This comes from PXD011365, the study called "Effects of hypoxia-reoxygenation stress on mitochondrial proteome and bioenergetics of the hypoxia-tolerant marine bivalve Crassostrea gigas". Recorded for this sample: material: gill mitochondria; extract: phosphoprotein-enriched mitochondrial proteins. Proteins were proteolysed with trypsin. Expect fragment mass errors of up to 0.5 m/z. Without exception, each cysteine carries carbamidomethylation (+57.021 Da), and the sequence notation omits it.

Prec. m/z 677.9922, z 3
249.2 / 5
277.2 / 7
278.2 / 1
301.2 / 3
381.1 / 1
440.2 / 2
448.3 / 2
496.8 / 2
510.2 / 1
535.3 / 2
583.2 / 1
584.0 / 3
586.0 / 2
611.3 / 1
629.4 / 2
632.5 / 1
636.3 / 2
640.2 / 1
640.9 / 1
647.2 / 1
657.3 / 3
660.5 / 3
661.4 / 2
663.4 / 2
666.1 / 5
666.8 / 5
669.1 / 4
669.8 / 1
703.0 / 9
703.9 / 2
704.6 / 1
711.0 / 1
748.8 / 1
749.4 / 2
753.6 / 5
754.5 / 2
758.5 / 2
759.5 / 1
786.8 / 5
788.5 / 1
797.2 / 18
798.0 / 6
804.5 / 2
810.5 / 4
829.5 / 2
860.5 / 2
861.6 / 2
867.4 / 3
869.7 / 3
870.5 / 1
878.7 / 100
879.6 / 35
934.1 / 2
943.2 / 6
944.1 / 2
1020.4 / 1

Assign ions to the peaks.
703.0 [y11^2+], 753.6 [y12^2+], 797.2 [y13^2+], 878.7 [y14^2+], 943.2 [y15^2+], 277.2 [b2], 249.2 [a2]

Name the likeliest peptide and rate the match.
FEYSTPWESFPNFRPK
Reliability: secure

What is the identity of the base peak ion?
m/z: 878.7 | Ion: y14^2+ | Description: the last 14 residues (YSTPWESFPNFRPK), charge 2+